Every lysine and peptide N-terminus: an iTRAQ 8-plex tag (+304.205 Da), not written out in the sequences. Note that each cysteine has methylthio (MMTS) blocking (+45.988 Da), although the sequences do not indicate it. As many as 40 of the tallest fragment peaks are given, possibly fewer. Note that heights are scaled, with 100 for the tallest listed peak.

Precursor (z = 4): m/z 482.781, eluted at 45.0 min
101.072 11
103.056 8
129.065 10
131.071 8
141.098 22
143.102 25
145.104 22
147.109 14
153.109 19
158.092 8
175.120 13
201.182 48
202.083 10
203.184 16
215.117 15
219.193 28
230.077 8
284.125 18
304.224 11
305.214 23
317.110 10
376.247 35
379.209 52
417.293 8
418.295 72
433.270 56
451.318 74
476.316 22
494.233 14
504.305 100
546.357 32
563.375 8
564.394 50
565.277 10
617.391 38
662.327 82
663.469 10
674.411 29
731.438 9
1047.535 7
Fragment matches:
305.21  tag ion
317.11  internal SND
376.25  b1
433.27  b2
451.32  y1
476.32  a3
504.31  b3
564.39  y2
617.39  b4
663.47  y3
731.44  b5
1047.54  b8
Proposed peptide: AGALNSNDAFVLK (99%)
Modified residues: only the fixed ones
Explained intensity: 41%
Cleavages seen: 9 of 12
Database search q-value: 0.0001
Observed mass: 1927.095 Da
Order taken from the database: S6-D8, A9-F10

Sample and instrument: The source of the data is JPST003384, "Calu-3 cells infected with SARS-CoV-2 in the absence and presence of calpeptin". Sample origin: Homo sapiens. Sample details: strain: Calu-3; material: cells. Proteolysis: trypsin. Instrument for these spectra: TripleTOF 5600.